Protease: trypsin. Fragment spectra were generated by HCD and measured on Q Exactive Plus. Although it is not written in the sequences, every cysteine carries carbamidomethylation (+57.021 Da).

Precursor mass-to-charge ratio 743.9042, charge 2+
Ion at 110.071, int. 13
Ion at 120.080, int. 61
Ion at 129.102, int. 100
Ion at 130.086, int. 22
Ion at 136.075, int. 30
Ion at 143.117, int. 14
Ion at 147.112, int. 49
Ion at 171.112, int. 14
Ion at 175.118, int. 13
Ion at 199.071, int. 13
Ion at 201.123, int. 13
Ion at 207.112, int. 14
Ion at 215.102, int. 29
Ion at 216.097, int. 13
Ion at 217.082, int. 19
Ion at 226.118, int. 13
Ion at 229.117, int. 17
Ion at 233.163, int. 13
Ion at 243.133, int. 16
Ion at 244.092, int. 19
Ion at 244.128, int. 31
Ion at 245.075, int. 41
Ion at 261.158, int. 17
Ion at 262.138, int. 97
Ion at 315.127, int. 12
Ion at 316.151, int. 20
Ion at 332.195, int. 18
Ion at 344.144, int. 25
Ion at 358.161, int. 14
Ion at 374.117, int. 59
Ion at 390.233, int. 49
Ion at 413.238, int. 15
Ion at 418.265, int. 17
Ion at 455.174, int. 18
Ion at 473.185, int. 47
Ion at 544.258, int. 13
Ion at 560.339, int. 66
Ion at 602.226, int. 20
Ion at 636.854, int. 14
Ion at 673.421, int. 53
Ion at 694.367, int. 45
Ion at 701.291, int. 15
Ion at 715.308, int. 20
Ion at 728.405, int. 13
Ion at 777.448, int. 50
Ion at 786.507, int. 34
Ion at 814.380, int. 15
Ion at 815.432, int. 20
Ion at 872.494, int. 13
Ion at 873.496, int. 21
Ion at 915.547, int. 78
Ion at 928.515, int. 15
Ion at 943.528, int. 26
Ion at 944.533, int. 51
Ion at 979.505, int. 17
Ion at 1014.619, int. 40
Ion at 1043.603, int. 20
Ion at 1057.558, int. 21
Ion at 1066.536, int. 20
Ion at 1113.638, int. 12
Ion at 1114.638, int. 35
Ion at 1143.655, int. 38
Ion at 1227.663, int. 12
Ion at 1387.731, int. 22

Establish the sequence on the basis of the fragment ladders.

The 2+ precursor at m/z 743.9042 corresponds to a neutral mass of 1485.794 Da.

Series: y; read from: C-terminus; start: water plus a proton (19.018):
y1 147.112: +128.094 = K
y2 262.138: +115.026 = D
y3 390.233: +128.095 = K
y5 560.339: +170.106 = possibly A + V, or G + L/I
y6 673.421: +113.082 = L/I
y7 786.507: +113.086 = L/I
y8 915.547: +129.040 = E
y9 1014.619: +99.072 = V
y10 1143.655: +129.036 = E
y12 1387.731: +244.076 = possibly D + E, or M(+15.99) + P
What remains between the final y ion and the whole peptide (MH+)? 99.07 = V

b ladder, starting at 1.007 for a proton, read from the N-terminus:
b2 215.102: +214.095 = possibly D + V
b3 344.144: +129.042 = E
b4 473.185: +129.041 = E
b6 701.291: +228.106 = possibly D + L/I, or E + V, or M + P
b7 814.380: +113.089 = L/I

Joining the ladders at b 215.102 and y 1387.731: 115.02 = maybe D

The steps fix V[115.02 Da]EEVELL[170.106 Da]KDK, where a mass stands for residues that they leave open. Any L could be I.

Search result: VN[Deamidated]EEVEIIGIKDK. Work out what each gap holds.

115.02 Da is N[Deamidated], whose residues add up to 115.027.
170.106 Da is GI, whose residues add up to 170.106.
Its calculated mass is 1485.793 Da, and the precursor gives 1485.794.

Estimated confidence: 99%
Assignments: y1-H2O (129.102), y1-NH3 (130.086), int. IG-CO (143.117), y1 (147.112), int. IG (171.112), int. EV-CO (201.123), b2 (215.102), int. N[Deamidated]E-CO (217.082), int. EV (229.117), int. EI (243.133), y2-H2O (244.128), int. N[Deamidated]E (245.075), y2 (262.138), a3 (316.151), b3 (344.144), int. EEV (358.161), int. N[Deamidated]EE (374.117), y3 (390.233), int. EIIG (413.238), b4-H2O (455.174), b4 (473.185), y5 (560.339), y11²⁺ (636.854), y6 (673.421), y12²⁺ (694.367), b6 (701.291), y7 (786.507), b7 (814.380), y8 (915.547), y9 (1014.619), y10 (1143.655), y12 (1387.731)